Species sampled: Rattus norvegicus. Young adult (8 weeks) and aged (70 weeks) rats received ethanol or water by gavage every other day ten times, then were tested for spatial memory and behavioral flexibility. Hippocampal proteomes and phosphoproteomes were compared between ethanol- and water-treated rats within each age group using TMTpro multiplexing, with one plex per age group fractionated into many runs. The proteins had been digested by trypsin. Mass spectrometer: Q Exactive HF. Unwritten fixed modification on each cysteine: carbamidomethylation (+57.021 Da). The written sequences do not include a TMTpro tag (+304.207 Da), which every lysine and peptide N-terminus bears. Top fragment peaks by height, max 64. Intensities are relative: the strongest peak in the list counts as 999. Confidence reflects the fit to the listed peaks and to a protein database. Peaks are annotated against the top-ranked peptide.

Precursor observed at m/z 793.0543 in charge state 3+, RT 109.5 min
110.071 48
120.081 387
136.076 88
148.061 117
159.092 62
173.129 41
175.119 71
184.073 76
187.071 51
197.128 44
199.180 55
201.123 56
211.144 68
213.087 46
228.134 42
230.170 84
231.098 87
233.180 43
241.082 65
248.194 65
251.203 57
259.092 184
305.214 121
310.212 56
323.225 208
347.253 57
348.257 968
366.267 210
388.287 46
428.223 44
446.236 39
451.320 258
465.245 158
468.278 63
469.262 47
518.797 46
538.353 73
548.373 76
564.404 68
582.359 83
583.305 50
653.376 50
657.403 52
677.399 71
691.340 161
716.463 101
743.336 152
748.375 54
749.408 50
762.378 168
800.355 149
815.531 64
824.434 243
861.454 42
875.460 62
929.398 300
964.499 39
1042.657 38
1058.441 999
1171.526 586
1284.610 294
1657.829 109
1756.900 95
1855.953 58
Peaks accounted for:
m/z 148.06: y1
m/z 468.28: b1
m/z 583.31: b2
m/z 743.34: b3
m/z 800.36: b4
m/z 929.40: b5
m/z 1058.44: b6
m/z 1171.53: b7
m/z 1284.61: b8
m/z 259.09: y2-H2O
m/z 136.08: imm Y
m/z 305.21: whole tag
Leading candidate: YDCGEEILITVLSAMTEE, firm, 99%
Modified residues: only the fixed ones; Formula: C96[13C]7H166N20[15N]2O37S2; Error: +0.4 ppm; Backbone bonds with an ion: 9 of 17; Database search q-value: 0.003; Peptide ends: one end was not made by the enzyme; Order not fixed by the main ion series: I9-E17